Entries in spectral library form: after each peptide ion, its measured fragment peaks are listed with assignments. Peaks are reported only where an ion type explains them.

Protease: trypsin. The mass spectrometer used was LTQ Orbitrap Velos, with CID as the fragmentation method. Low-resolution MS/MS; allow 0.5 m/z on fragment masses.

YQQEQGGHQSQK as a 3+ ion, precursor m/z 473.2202
275.0 8 y_2+ or b_2-NH3+
292.0 23 b_2+
343.0 4 y_6++
362.2 3 y_3+
371.3 7 y_7++
435.3 6 y_8++
490.8 17 y_9-H2O++
499.9 14 y_9++
563.9 100 y_10++
741.5 3 y_7+
ID confidence: almost certain, 99%

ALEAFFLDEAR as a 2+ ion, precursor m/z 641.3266
375.3 10 y_3+
385.2 16 b_4+
490.2 52 y_4+
532.1 35 b_5+
549.3 16 y_9++
603.3 53 y_5+
632.0 55 precursor-H2O++
679.2 29 b_6+
750.3 100 y_6+
792.4 35 b_7+
897.4 75 y_7+
968.4 36 y_8+
1097.4 31 y_9+
ID confidence: almost certain, 99%

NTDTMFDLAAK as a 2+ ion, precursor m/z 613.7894
216.1 7 b_2+
402.2 6 y_4+
432.1 5 b_4+
517.3 7 y_5+
545.1 6 b_5-H2O+
556.7 13 y_10++
563.3 5 b_5+
604.6 100 precursor-H2O++
664.3 24 y_6+
795.4 15 y_7+
807.4 23 b_7-H2O+
808.4 9 b_7-H2O+ M+1
896.4 19 y_8+
993.5 5 y_9-H2O+
1011.5 32 y_9+
ID confidence: almost certain, 99%

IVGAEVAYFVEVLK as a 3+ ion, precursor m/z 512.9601
185.1 5 a_2+
213.1 6 b_2+
294.2 4 y_5++
320.8 15 b_7++
359.3 7 y_3+
367.8 37 y_6++
402.4 15 b_8++
449.4 100 y_7++
470.3 10 b_5+
475.9 15 b_9++ or y_8-H2O++
484.9 17 y_8++
488.3 29 y_4+
489.3 5 y_4+ M+1
541.3 10 a_6+
569.4 36 b_6+
587.4 73 y_5+
588.4 17 y_5+ M+1
622.4 5 b_7-H2O+
639.6 27 b_12++
640.4 85 b_7+
641.4 25 b_7+ M+1
663.0 20 y_12++
696.0 20 b_13++
734.4 95 y_6+
735.4 31 y_6+ M+1
803.4 49 b_8+
804.4 16 b_8+ M+1
897.5 37 y_7+
898.4 19 y_7+ M+1
950.4 8 b_9+
951.4 5 b_9+ M+1
968.5 7 y_8+
1178.5 5 b_11+
ID confidence: almost certain, 99%

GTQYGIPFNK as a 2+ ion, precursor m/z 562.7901
269.1 3 b_3-H2O+
287.0 3 b_3+
422.2 3 a_4+
432.2 2 b_4-H2O+
450.2 7 b_4+
483.9 16 y_8++
488.3 5 y_4-NH3+
505.3 100 y_4+
506.3 9 y_4+ M+1
507.3 3 b_5+
553.9 22 precursor-H2O++
592.3 3 a_6+
602.3 36 b_6-H2O+
618.4 6 y_5+
619.5 3 y_5+ M+1
620.3 36 b_6+
621.4 5 b_6+ M+1
675.4 25 y_6+
676.4 4 y_6+ M+1
838.5 19 y_7+
839.5 4 y_7+ M+1
864.4 2 b_8+
978.5 3 b_9+
ID confidence: almost certain, 99%